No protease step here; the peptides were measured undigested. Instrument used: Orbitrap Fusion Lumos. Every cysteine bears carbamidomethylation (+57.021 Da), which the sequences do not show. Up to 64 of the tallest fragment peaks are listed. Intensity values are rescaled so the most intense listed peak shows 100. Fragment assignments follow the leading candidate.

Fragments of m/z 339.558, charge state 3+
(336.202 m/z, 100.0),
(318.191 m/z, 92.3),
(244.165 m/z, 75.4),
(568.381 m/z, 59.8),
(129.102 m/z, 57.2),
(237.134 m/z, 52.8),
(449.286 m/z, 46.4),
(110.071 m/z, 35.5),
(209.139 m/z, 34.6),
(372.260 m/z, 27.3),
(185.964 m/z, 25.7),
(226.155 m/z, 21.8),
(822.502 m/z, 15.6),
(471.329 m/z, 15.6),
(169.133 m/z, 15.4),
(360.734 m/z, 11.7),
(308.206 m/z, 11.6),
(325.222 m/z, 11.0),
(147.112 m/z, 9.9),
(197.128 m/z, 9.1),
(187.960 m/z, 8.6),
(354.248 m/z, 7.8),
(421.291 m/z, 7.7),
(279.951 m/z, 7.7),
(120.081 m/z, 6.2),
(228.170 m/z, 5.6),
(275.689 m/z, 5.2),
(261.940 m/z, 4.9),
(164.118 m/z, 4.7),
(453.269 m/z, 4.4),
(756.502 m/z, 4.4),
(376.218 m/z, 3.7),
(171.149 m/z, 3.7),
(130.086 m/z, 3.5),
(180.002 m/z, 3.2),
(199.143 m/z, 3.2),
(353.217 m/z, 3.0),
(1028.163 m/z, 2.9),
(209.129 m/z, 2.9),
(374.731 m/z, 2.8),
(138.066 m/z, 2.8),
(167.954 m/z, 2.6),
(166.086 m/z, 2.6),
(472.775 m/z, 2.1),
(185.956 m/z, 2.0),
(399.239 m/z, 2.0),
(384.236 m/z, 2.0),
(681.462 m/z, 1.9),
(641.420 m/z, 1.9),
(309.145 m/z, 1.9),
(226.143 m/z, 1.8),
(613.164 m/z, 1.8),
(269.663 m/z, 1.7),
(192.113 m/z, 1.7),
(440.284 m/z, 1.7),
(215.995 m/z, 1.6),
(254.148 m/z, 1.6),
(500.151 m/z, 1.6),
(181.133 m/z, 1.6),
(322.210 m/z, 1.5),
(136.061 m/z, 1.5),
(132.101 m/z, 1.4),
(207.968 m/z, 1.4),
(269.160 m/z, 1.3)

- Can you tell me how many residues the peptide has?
  Peptide length = 9 residues.

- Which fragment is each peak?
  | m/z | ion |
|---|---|
| 147.112 | y1 +K |
| 244.165 | y2 +P |
| 372.260 | y3 +K |
| 471.329 | y4 +V |
| 568.381 | y5 +P |
| 681.462 | y6 +L |
| 237.134 | b2 +HV |
| 336.202 | b3 +V |
| 449.286 | b4 +L |
| 129.102 | y1-18 |
| 130.086 | y1-17 |
| 226.155 | y2-18 |
| 354.248 | y3-18 |
| 318.191 | b3-18 |
| 209.139 | a2 |
| 308.206 | a3 |
| 421.291 | a4 |
| 169.133 | internal-PV-28 |
| 171.149 | internal-VV-28 |
| 197.128 | internal-PV |
| 199.143 | internal-VV |
| 228.170 | internal-VK |
| 325.222 | internal-PVK |
| 110.071 | Imm-H |

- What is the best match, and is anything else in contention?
  HVVLPVKPK (confidence 99%)

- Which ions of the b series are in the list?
  b2, b3 and b4.

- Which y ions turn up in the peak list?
  y1, y2, y3, y4, y5 and y6.